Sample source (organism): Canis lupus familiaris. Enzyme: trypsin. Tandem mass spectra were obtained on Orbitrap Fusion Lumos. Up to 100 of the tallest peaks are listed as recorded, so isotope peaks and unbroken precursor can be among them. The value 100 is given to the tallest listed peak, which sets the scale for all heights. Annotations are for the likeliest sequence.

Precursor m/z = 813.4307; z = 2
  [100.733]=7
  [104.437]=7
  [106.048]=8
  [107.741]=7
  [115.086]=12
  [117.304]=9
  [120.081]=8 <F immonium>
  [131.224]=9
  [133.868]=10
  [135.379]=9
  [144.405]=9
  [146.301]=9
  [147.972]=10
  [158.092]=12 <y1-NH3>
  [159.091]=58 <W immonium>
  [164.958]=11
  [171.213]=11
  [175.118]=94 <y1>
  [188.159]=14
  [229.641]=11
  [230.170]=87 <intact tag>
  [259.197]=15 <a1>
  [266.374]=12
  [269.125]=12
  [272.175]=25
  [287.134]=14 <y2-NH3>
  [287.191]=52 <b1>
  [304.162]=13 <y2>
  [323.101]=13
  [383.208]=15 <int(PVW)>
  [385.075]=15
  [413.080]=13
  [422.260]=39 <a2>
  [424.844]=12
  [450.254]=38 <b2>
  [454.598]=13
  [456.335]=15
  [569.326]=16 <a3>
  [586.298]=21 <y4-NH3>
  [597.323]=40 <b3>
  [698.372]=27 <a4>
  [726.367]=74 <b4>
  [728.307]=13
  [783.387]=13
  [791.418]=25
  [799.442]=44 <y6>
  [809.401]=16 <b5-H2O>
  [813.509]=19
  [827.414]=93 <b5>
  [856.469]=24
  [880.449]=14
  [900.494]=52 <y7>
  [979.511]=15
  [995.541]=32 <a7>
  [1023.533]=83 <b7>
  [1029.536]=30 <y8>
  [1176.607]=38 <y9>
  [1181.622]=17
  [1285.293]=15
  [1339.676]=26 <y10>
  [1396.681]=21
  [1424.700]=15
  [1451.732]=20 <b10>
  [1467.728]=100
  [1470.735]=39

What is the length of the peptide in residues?
Number of residues: 11.

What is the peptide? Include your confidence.
  (tmt)-GYFETPVWIER	99%

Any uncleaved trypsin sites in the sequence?
No missed cleavages.

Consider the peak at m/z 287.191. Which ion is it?
That peak, m/z 287.191, is b1: the first residue (G), charge 1+.